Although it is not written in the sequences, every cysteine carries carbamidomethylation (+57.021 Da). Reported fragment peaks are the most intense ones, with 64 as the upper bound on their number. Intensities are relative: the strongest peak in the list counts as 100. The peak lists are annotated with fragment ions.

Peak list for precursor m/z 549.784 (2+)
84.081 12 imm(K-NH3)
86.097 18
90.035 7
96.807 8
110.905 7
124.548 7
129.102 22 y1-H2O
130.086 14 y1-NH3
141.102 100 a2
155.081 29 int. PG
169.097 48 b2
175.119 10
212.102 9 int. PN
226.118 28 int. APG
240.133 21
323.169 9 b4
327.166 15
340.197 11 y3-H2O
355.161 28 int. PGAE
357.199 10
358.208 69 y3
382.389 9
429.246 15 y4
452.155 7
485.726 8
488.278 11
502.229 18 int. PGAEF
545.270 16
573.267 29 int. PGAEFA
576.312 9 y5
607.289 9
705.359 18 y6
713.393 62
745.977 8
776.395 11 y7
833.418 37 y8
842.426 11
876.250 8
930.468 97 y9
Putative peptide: PAPGAEFAPNK (prob. 99%)
Theoretical neutral mass: 1097.5506 Da
Precursor neutral mass: 1097.553 Da
Order not fixed by the main ion series: P1-A2, P9-K11

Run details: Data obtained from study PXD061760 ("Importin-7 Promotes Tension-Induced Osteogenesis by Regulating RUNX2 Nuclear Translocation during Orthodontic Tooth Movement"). Sample species: Rattus norvegicus. Experimental condition: material: bone marrow mesenchymal stem cells (lysate); pull-down: anti-IPO7 antibody; extract: immunoprecipitate. Digest: trypsin. The instrument was Q Exactive. The peak lists were processed by MaxQuant, which moves fragments of known charge to their 1+ m/z.